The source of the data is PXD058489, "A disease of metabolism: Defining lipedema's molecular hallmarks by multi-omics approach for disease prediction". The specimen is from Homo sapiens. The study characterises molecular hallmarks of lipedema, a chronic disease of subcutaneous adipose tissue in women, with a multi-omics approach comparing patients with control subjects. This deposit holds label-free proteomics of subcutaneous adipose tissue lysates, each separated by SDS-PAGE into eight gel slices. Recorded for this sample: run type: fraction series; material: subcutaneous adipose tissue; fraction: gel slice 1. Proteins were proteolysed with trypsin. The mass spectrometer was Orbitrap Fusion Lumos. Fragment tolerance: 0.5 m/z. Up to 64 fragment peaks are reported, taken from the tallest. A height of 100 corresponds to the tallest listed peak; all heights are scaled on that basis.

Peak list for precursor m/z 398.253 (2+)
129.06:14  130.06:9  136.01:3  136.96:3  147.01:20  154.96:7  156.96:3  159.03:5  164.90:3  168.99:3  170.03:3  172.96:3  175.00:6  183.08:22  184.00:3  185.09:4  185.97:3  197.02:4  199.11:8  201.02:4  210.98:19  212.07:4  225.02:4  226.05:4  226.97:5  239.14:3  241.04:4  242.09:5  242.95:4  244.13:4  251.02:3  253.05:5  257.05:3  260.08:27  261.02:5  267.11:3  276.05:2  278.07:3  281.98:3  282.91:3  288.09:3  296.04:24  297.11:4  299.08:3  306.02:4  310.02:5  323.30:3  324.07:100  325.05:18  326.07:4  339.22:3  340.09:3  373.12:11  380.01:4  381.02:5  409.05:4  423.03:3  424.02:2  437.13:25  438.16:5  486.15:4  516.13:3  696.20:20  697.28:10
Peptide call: EPPVIIK
Confidence in the match: 45%
Other possibilities: none in contention
Measured neutral mass: 794.491 Da
Labelled peaks:
- y1 +K, 147.01
- y2 +I, 260.08
- y3 +I, 373.12
- b2 +EP, 226.97
- b3 +P, 324.07
- b4 +V, 423.03
- y1-H2O, 129.06
- y2-H2O, 242.09
- b3-H2O, 306.02
- a3, 296.04